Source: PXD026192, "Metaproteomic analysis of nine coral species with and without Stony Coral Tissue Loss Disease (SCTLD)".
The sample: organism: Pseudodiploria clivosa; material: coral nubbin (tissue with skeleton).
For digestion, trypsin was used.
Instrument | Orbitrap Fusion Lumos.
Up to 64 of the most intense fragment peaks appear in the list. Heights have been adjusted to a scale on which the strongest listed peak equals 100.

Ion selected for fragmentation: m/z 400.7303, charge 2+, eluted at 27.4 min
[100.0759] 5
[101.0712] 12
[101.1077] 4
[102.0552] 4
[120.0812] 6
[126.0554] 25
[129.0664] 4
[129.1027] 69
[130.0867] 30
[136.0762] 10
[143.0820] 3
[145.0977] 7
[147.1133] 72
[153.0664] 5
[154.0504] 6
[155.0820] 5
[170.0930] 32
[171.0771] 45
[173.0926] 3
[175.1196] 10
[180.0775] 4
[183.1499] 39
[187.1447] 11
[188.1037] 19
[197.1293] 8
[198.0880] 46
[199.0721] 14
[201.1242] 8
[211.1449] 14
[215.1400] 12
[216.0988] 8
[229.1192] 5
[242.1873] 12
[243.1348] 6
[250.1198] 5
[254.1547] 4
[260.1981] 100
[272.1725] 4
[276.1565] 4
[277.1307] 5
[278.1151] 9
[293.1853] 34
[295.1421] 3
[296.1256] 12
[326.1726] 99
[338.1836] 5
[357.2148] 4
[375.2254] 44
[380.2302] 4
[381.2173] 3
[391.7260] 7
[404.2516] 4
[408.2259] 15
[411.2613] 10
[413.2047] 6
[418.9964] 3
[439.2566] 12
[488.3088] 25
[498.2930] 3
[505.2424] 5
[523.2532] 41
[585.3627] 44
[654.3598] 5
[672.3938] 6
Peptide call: QSPIDLK (prob. 50%); QSPIDIK (prob. 50%)
Observed mass: 799.446 Da
Peak annotations (top candidate): 260.1981 (y2); 326.1726 (internal PID); 147.1133 (y1); 129.1027 (y1-H2O); 198.0880 (b2-H2O); 585.3627 (y5); 375.2254 (y3); 523.2532 (b5-H2O); 183.1499 (internal PI-CO); 293.1853 (y5(2+)); 130.0867 (y1-NH3); 488.3088 (y4); 188.1037 (a2); 408.2259 (b4-H2O); 211.1449 (internal PI); 199.0721 (b2-NH3); 439.2566 (internal PIDL); 101.0712 (a1); 296.1256 (b3-NH3); 242.1873 (y2-H2O); 216.0988 (b2); 201.1242 (internal ID-CO); 391.7260 (parent-H2O(2+)); 672.3938 (y6); 413.2047 (internal SPID); 229.1192 (internal ID); 357.2148 (y3-H2O); 101.1077 (imm(K)); 295.1421 (b3-H2O)